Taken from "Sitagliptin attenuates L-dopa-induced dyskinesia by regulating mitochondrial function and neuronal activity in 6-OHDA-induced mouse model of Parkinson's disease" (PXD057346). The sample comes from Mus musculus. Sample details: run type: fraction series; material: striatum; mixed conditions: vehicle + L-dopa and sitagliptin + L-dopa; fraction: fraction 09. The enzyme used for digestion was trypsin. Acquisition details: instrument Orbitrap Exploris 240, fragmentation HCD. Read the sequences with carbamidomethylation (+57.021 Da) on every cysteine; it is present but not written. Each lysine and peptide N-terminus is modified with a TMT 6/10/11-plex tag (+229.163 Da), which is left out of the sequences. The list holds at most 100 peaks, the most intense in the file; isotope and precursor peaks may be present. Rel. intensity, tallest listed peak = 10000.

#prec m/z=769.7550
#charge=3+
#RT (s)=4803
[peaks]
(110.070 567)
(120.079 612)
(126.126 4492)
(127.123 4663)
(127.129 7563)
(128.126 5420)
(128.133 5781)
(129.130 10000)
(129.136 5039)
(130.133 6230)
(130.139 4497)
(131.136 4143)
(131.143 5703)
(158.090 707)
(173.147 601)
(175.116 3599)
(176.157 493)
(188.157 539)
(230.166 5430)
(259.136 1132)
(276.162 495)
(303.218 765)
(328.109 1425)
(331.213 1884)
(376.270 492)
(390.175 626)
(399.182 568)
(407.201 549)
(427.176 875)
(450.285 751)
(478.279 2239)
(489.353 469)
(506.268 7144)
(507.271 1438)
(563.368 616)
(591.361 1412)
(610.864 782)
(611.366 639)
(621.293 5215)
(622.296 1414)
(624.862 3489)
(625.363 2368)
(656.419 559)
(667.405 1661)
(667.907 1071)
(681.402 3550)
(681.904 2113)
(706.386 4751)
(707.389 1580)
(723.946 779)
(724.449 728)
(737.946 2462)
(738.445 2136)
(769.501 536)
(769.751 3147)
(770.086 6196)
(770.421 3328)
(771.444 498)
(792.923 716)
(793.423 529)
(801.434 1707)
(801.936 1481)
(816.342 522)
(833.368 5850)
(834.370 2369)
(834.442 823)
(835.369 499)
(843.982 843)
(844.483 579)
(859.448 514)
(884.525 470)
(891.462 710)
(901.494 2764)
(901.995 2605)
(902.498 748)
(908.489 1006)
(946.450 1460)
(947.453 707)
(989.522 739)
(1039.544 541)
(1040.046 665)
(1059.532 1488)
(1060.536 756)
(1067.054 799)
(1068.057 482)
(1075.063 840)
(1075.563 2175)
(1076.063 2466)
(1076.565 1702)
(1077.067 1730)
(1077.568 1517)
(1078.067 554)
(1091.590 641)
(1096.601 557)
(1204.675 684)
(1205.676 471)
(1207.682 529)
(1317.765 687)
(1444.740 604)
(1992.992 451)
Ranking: {"TFIDQGKLIPDDVMTR": "very strong, 99%"}
Calculated monoisotopic mass: 2306.2710 Da | Precursor error: -12.1 ppm | Protein: GTP:AMP phosphotransferase AK3, mitochondrial (Ak3, Q9WTP7) | Protein positions: 58-73 | Taxon: Mus musculus | Observed mass: 2306.243 Da | Order taken from the database: P10-D11
Ion assignments:
mz,ion
120.08,Imm-F
126.13,reporter ion
127.12,reporter ion
127.13,reporter ion
128.13,reporter ion
128.13,reporter ion
129.13,reporter ion
129.14,reporter ion
130.13,reporter ion
130.14,reporter ion
131.14,reporter ion
131.14,reporter ion
158.09,y1-NH3
175.12,y1
230.17,intact tag
259.14,y2-NH3
276.16,y2
303.22,a1
328.11,int(PDD)
331.21,b1
390.18,y3-NH3
407.20,y3
427.18,int(PDDV)
450.29,a2
478.28,b2
506.27,y4
507.27,y4 iso1
563.37,a3
591.36,b3
621.29,y5
622.30,y5 iso1
624.86,b7²⁺
625.36,b7²⁺ iso1
656.42,int(QGKL)
681.40,b8²⁺
681.90,b8²⁺ iso1
706.39,b4
707.39,b4 iso1
737.95,b9²⁺
738.45,b9²⁺ iso1
769.75,p³⁺
770.09,p³⁺ iso1
770.42,p³⁺ iso2
792.92,y12-NH3²⁺
793.42,y12-NH3²⁺ iso1
801.43,y12²⁺
801.94,y12²⁺ iso1
816.34,y7-NH3
833.37,y7
834.37,y7 iso1
834.44,b5
835.37,y7 iso2
843.98,b11²⁺
844.48,b11²⁺ iso1
891.46,b6
901.49,b12²⁺
902.00,b12²⁺ iso1
902.50,b12²⁺ iso2
946.45,y8
947.45,y8 iso1
1059.53,y9
1060.54,y9 iso1